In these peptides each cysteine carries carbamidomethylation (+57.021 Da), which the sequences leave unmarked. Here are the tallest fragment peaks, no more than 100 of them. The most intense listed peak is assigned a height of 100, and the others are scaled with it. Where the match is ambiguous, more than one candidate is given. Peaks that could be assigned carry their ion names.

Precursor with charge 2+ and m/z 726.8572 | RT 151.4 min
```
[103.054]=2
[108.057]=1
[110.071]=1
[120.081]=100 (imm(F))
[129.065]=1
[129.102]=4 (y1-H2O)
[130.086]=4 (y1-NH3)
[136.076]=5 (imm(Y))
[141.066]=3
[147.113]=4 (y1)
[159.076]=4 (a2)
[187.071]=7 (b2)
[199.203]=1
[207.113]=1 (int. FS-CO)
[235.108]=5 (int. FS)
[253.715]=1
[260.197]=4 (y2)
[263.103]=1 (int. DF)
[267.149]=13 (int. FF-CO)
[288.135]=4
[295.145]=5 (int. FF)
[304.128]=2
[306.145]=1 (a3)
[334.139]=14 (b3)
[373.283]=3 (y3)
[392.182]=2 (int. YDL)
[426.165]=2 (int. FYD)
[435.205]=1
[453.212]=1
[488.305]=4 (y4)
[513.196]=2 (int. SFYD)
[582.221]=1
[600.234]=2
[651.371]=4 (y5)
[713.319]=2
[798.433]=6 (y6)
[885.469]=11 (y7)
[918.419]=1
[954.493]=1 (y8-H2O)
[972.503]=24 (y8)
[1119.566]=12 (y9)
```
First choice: ADFFSSFYDLLK [99%]
Molecular formula: C71H97N13O20 | Mass error: +1.8 ppm | Matched intensity: 91% | Bond coverage: 10 of 11 | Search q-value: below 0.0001 | Neutral mass: 1451.700 Da | Order not fixed by the main ion series: A1-D2

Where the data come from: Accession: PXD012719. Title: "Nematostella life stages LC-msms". Organism of origin: Nematostella vectensis. Protein cleavage by trypsin. The fragmentation method was HCD, and the measurements were made on Q Exactive.